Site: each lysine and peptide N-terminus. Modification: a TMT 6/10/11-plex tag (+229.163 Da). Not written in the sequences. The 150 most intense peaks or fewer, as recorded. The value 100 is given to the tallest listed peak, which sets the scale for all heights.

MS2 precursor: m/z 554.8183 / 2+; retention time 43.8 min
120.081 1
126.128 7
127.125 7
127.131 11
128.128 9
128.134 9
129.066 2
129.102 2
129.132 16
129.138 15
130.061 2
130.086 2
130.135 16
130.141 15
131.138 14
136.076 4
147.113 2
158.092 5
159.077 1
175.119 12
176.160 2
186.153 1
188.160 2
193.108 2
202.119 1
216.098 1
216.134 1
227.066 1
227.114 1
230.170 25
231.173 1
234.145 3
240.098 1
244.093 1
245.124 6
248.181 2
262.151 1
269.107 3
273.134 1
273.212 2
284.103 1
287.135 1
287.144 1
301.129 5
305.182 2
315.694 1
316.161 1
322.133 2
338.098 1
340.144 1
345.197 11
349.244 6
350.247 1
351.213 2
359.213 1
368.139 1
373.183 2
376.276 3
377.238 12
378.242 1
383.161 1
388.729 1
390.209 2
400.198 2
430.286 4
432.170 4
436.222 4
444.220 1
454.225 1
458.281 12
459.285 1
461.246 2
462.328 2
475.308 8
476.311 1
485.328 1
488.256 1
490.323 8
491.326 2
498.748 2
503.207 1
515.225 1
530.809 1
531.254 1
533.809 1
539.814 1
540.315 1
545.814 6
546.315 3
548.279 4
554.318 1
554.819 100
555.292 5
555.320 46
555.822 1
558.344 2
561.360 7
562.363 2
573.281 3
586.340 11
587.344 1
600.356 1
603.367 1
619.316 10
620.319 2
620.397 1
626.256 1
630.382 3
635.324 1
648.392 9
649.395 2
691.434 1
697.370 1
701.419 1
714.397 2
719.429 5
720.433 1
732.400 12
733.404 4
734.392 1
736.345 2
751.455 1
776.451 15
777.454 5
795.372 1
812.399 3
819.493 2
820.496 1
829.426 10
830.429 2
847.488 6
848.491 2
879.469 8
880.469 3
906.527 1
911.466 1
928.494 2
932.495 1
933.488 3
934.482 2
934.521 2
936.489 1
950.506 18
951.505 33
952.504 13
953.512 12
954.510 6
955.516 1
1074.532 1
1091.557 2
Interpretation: FLASAGASR [99%]
PTMs: only the fixed ones | Calculated mass: 1107.6239 Da | Explained intensity: 63% | Cleavages seen: 8 of 8 | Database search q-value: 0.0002 | Observed mass: 1107.622 Da
Peaks accounted for:
| m/z | ion |
|---|---|
| 120.081 | imm F |
| 126.128 | tag reporter |
| 127.125 | tag reporter |
| 127.131 | tag reporter |
| 128.128 | tag reporter |
| 128.134 | tag reporter |
| 129.132 | tag reporter |
| 129.138 | tag reporter |
| 130.135 | tag reporter |
| 130.141 | tag reporter |
| 131.138 | tag reporter |
| 158.092 | y1-NH3 |
| 175.119 | y1 |
| 216.098 | internal SAG |
| 230.170 | tag ion |
| 231.173 | tag ion iso1 |
| 245.124 | y2-NH3 |
| 262.151 | y2 |
| 287.135 | internal ASAG |
| 316.161 | y3-NH3 |
| 349.244 | a1 |
| 350.247 | a1 iso1 |
| 373.183 | y4-NH3 |
| 377.238 | b1 |
| 378.242 | b1 iso1 |
| 390.209 | y4 |
| 444.220 | y5-NH3 |
| 461.246 | y5 |
| 462.328 | a2 |
| 490.323 | b2 |
| 491.326 | b2 iso1 |
| 531.254 | y6-NH3 |
| 545.814 | parent-H2O++ |
| 546.315 | parent-H2O++ iso1 |
| 548.279 | y6 |
| 554.819 | parent++ |
| 555.320 | parent++ iso1 |
| 555.822 | parent++ iso2 |
| 561.360 | b3 |
| 562.363 | b3 iso1 |
| 619.316 | y7 |
| 620.319 | y7 iso1 |
| 620.397 | a4 |
| 630.382 | b4-H2O |
| 648.392 | b4 |
| 649.395 | b4 iso1 |
| 691.434 | a5 |
| 701.419 | b5-H2O |
| 714.397 | y8-H2O |
| 719.429 | b5 |
| 720.433 | b5 iso1 |
| 732.400 | y8 |
| 733.404 | y8 iso1 |
| 776.451 | b6 |
| 777.454 | b6 iso1 |
| 819.493 | a7 |
| 820.496 | a7 iso1 |
| 847.488 | b7 |
| 848.491 | b7 iso1 |
| 906.527 | a8 |
| 934.521 | b8 |

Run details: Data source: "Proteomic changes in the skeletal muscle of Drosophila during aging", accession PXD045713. Origin (species): Drosophila melanogaster. Conditions of this sample: run type: fraction series; strain: w1118; material: thorax (skeletal muscle), male; mixed conditions: age 1 week and 8 weeks; fraction: 9. Digestion was done with trypsin. Fragmentation was carried out by HCD, with Orbitrap Fusion as the instrument.